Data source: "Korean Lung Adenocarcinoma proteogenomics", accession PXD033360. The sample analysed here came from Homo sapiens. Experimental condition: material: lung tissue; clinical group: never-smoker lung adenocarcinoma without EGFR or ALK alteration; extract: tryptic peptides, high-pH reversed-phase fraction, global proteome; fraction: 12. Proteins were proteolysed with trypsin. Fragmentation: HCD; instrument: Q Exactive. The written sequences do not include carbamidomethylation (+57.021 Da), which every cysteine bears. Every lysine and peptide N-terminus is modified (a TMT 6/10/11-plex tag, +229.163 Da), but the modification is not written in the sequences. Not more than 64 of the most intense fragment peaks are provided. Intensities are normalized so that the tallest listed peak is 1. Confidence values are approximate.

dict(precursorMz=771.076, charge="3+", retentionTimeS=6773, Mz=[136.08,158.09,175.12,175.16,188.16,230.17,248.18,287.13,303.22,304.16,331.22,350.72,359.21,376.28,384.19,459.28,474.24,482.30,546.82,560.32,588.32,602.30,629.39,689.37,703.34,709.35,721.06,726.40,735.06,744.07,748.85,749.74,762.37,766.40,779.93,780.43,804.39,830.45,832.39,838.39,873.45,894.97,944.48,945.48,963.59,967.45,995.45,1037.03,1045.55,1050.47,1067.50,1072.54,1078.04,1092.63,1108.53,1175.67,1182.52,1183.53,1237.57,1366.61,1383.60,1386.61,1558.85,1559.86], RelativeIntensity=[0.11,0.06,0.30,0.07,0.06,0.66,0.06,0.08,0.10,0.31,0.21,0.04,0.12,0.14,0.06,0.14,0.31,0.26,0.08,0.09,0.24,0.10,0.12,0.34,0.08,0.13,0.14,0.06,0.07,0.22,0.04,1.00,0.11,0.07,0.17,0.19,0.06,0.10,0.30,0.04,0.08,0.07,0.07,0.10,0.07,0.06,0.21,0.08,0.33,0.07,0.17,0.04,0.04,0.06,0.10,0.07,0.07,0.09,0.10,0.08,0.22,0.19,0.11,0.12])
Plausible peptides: {"TQETPSAQM[+15.9949]EGFLNRK": 0.99}
Molecular formula: C93[13C]8H165N25[15N]2O32S; Theoretical neutral mass: 2310.2044 Da; Share of listed intensity explained: 44%; Cleavages seen: 10 of 15; Protein match: Spectrin beta chain, non-erythrocytic 1 (SPTBN1, Q01082); Protein's organism: Homo sapiens; Precursor neutral mass: 2310.206 Da; Order taken from the database: P5-S6, G11-R15
Fragment ions: tag ion at 230.17, int. SAQ at 287.13, a1 at 303.22, b1 at 331.22, y1 at 376.28, int. PSAQ at 384.19, b2 at 459.28, y6++ at 482.30, y7++ at 546.82, a3 at 560.32, b3 at 588.32, y3-NH3 at 629.39, b4 at 689.37, prec-CH4SO+++ at 749.74, b6 at 873.45, b7 at 944.48, y6 at 963.59, b8 at 1072.54, y7 at 1092.63, y8-CH4SO at 1175.67, y12-CH4SO at 1558.85, y12-CH4SO isotope at 1559.86
Apparently also in the isolation window: EDQTEYLEER/2 at m/z 770.87, with y1 at 175.12, y2 at 304.16, b2 at 474.24, b3 at 602.30, b4 at 703.34, y5 at 709.35, b5 at 832.39, y6 at 838.39, b6 at 995.45, y8 at 1067.50, b7 at 1108.53, y9 at 1182.52, b8 at 1237.57